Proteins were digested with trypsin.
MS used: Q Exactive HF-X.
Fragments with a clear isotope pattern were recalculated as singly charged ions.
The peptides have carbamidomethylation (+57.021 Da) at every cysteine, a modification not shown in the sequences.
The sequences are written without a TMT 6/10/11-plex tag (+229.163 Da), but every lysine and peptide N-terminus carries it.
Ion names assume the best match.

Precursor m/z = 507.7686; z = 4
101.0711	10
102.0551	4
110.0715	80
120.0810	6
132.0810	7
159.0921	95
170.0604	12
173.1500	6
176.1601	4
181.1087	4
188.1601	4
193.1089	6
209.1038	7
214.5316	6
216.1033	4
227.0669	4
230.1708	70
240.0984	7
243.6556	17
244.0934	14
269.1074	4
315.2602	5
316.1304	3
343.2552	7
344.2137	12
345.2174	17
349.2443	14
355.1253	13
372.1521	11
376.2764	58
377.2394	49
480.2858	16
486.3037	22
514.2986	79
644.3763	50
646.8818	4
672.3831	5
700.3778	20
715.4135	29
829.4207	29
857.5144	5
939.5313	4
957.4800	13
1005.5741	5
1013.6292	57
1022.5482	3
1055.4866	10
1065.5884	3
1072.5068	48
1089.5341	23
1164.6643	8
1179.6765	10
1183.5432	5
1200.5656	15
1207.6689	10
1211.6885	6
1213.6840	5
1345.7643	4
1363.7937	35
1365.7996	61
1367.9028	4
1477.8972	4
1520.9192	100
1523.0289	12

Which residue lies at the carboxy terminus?
That is lysine (K).

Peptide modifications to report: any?
No, none to report.

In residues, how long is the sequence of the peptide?
Number of residues: 12.

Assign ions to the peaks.
y1 +K = 376.2764 | y3 +HM = 644.3763 | y4 +A = 715.4135 | b1 +F = 377.2394 | b2 +H = 514.2986 | b3 +W = 700.3778 | b4 +E = 829.4207 | b5 +Q = 957.4800 | b6 +D = 1072.5068 | b7 +Q = 1200.5656 | y6-NH3 = 939.5313 | b6-NH3 = 1055.4866 | b7-NH3 = 1183.5432 | a1 = 349.2443 | a2 = 486.3037 | a3 = 672.3831 | int AH-CO = 181.1087 | int AH = 209.1038 | int QD = 244.0934 | int HM = 269.1074 | int WE = 316.1304 | int QDQ = 372.1521 | Q immonium = 101.0711 | E immonium = 102.0551 | H immonium = 110.0715 | F immonium = 120.0810 | W immonium = 159.0921 | whole tag = 230.1708

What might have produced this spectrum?
1. FHWEQDQIAHMK (confidence 0.99)

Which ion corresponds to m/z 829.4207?
m/z 829.4207, ion b4, the first 4 residues (FHWE), charge 1+.

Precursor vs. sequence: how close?
The expected m/z is 507.7686, making the error 0.0 ppm.